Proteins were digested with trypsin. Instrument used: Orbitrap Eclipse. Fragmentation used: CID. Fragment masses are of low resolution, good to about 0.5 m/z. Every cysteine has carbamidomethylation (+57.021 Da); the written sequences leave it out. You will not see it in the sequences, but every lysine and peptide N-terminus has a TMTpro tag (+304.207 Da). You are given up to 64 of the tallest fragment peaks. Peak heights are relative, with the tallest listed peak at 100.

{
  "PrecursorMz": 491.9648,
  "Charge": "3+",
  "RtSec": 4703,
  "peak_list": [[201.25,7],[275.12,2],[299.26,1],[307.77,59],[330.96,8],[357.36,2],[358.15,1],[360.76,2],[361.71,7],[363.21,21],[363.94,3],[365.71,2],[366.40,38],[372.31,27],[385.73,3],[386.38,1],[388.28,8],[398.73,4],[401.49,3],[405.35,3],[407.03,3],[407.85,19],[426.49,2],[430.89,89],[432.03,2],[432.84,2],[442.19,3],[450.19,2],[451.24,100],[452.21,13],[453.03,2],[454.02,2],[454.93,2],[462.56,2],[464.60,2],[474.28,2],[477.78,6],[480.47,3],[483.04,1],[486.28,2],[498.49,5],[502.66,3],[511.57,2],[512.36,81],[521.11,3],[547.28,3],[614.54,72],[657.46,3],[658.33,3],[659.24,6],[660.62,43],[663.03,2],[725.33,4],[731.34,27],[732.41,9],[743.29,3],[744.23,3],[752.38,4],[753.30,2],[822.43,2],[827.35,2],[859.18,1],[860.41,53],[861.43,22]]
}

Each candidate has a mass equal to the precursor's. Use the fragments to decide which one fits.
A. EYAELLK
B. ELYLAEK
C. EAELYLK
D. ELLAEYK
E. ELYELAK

Candidate D. How many b and y ions does each candidate match? 2 for A, 4 for B, 3 for C, 12 for D and 4 for E.

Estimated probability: 99%
Assignments:
- y1, 451.24
- y2²⁺, 307.77
- y3, 743.29
- y3²⁺, 372.31
- y4²⁺, 407.85
- b2, 547.28
- b4, 731.34
- b4²⁺, 366.40
- b5, 860.41
- b5²⁺, 430.89
- b6²⁺, 512.36
- y3-H2O, 725.33
- y1+i, 452.21
- b4+i, 732.41
- b5+i, 861.43